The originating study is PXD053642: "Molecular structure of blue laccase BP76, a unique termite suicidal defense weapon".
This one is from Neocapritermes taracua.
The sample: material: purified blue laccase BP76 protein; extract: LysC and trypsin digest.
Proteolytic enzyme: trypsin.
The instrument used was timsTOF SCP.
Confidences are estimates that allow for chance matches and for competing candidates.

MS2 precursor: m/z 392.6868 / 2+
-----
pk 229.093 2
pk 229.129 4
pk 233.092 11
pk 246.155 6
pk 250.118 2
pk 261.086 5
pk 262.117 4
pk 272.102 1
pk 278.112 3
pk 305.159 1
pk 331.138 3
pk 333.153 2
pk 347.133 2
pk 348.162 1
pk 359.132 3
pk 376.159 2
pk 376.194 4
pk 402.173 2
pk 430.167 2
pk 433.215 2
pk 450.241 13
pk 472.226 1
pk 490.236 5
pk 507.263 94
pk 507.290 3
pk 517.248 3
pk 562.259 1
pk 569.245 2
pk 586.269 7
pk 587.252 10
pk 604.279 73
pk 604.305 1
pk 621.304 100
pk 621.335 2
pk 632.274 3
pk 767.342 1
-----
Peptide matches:
1. YNGGFAR | near certain
Molecular formula: C35H49N11O10 | Calculated mass: 783.3664 Da | Error: -9.3 ppm | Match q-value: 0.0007 | From protein: Laccase BP76 (A0A0S3AND7) | Neutral mass: 783.359 Da
Assigned peaks: 229.129 [y2-NH3]; 246.155 [y2]; 250.118 [a2]; 261.086 [b2-NH3]; 262.117 [internal GGF]; 278.112 [b2]; 333.153 [internal GGFA]; 376.159 [internal NGGF]; 376.194 [y3-NH3]; 433.215 [y4-NH3]; 450.241 [y4]; 490.236 [y5-NH3]; 507.263 [y5]; 604.279 [y6-NH3]; 621.304 [y6]